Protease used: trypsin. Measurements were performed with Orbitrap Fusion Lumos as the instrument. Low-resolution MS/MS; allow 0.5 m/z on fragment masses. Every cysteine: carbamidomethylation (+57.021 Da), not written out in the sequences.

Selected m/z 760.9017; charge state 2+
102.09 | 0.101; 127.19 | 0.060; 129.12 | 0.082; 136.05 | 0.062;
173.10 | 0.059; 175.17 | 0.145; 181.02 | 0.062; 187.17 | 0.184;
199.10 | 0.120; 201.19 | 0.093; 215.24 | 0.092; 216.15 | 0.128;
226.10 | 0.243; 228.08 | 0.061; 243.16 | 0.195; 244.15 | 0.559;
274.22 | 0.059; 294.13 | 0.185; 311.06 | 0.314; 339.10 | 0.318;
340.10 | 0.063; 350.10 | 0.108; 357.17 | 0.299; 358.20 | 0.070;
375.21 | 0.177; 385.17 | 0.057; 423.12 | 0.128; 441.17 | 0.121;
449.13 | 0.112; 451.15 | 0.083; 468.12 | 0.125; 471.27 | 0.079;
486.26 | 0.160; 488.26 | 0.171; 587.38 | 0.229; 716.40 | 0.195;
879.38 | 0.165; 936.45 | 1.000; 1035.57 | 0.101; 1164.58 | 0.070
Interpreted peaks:
102.09  a1
136.05  immonium Y
175.17  y1
216.15  a2
226.10  b2-H2O
244.15  b2
274.22  y2
339.10  b3-H2O
357.17  b3
375.21  y3
468.12  b4-H2O
471.27  y4-NH3
486.26  b4
488.26  y4
587.38  y5
716.40  y6
879.38  y7
936.45  y8
1035.57  y9
1164.58  y10
Sequence: ENLEVGYEVLTVR
How sure: 0.99
Calculated monoisotopic mass: 1519.7882 Da; Share of listed intensity explained: 66%; Precursor neutral mass: 1519.789 Da